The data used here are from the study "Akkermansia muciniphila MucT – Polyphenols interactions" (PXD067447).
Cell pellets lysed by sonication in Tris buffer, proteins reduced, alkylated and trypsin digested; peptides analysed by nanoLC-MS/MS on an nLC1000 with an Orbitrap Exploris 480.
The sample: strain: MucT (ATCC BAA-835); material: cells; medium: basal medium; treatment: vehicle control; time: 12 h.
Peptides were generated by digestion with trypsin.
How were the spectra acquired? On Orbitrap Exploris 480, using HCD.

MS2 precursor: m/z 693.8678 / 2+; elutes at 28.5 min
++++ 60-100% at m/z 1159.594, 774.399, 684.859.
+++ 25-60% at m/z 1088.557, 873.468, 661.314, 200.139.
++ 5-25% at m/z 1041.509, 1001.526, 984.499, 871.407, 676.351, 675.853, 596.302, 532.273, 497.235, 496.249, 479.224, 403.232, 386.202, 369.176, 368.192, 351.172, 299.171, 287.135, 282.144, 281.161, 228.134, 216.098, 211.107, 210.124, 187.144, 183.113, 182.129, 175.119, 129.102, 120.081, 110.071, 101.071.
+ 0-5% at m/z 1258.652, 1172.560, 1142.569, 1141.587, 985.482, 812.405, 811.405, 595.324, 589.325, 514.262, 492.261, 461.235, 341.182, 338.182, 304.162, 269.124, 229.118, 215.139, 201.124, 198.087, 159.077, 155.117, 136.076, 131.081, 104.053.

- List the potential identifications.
  QVASQVLEEVER
Estimated confidence: 99%

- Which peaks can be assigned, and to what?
  - y10, 1159.594
- parent-H2O++, 684.859
- y6, 774.399
- y7, 873.468
- a2, 200.139
- y9, 1088.557
- y5, 661.314
- b2, 228.134
- y8, 1001.526
- y4, 532.273
- y1, 175.119
- b3-NH3, 282.144
- b2-H2O, 210.124
- b6-NH3, 596.302
- b9, 984.499
- b3, 299.171
- a1, 101.071
- y3, 403.232
- b3-H2O, 281.161
- b5-NH3, 497.235
- internal SQ, 216.098
- b4, 386.202
- b4-NH3, 369.176
- b4-H2O, 368.192
- y2-NH3, 287.135
- b5-H2O, 496.249
- b2-NH3, 211.107
- y11, 1258.652
- y2, 304.162
- b6-H2O, 595.324
- internal EV-CO, 201.124
- y8-H2O++, 492.261
- b5, 514.262
- internal SQ-H2O, 198.087
- y10-NH3, 1142.569
- internal EV, 229.118
- y10-H2O, 1141.587
- internal AS, 159.077
- internal AS-CO, 131.081

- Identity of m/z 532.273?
  The identity of the m/z 532.273 peak is y4: the last 4 residues (EVER), charge 1+.

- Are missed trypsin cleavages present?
  Count: 0.